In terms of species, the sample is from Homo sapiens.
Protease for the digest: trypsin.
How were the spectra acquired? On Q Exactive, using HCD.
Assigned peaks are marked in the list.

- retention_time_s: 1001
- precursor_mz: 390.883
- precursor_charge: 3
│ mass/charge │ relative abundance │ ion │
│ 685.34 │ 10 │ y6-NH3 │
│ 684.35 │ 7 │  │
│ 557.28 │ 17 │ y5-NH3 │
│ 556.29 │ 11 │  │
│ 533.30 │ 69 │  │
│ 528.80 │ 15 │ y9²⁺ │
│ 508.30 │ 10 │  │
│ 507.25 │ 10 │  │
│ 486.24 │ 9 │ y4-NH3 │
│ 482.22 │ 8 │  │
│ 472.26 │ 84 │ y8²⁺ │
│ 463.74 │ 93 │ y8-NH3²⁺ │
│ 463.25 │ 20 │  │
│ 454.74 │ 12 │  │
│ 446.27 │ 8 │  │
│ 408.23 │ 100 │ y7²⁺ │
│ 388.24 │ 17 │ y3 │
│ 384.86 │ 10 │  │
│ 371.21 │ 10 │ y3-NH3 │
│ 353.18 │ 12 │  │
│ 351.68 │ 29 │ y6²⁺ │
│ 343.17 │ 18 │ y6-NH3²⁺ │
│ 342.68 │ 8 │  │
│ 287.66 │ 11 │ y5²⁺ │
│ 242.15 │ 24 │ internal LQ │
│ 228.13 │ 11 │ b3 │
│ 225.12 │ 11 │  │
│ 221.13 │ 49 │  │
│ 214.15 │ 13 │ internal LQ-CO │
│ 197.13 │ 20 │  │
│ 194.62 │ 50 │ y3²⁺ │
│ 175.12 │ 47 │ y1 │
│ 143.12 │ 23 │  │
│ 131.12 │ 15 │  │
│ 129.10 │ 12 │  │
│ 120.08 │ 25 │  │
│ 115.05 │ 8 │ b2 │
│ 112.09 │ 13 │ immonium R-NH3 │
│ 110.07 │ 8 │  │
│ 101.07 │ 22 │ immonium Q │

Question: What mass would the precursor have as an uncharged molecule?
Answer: The m/z less the proton mass (1.00728), all multiplied by 3, is 1169.627 Da.

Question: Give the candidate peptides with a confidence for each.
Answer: GGLQLQAN(+0.98)GRR
Certainty: 99%

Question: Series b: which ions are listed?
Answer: b2 and b3.

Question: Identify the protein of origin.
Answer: Obscurin (OBSCN, Q5VST9), residues 3925 to 3935.